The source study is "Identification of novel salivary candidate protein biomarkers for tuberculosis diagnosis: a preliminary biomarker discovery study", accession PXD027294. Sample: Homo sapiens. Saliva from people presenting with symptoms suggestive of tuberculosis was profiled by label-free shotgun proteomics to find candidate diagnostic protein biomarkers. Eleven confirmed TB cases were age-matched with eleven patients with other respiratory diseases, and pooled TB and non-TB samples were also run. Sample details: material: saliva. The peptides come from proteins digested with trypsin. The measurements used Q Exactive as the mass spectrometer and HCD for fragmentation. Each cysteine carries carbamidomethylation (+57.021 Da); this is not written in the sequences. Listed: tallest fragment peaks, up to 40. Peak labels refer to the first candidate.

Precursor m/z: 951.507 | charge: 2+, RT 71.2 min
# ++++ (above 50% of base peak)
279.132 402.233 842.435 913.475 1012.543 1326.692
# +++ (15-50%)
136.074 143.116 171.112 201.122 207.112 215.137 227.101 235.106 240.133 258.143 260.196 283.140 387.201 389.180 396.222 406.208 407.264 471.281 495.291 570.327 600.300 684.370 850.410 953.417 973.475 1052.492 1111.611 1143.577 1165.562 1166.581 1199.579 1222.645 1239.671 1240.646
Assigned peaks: -
Best match: no confident match
Neutral mass: 1900.999 Da